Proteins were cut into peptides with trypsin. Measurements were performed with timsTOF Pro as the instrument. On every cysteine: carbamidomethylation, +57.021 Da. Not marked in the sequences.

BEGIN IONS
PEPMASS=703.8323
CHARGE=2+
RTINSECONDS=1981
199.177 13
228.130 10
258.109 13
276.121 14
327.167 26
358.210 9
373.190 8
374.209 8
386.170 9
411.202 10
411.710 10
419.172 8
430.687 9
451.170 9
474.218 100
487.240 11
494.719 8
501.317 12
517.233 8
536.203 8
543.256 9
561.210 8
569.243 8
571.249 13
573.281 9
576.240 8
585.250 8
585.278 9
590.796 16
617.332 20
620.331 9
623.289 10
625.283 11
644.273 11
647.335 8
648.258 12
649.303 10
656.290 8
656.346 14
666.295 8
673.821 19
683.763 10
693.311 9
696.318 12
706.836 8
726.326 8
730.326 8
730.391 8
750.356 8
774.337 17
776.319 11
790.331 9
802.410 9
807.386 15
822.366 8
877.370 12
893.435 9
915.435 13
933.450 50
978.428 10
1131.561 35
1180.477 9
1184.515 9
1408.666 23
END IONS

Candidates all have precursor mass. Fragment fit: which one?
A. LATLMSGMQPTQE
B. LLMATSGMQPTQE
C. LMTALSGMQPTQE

B
Matches (b and y ions) = 7 for A, 10 for B and 7 for C.

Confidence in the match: 99%
Fragment annotation: 276.121: y2 | 474.218: y4 | 790.331: y7 | 877.370: y8 | 978.428: y9 | 1180.477: y11 | 358.210: b3 | 617.332: b6 | 933.450: b9 | 1131.561: b11 | 258.109: y2-H2O | 585.250: y5-NH3 | 656.346: b7-H2O | 915.435: b9-H2O | 199.177: a2 | 327.167: internal QPT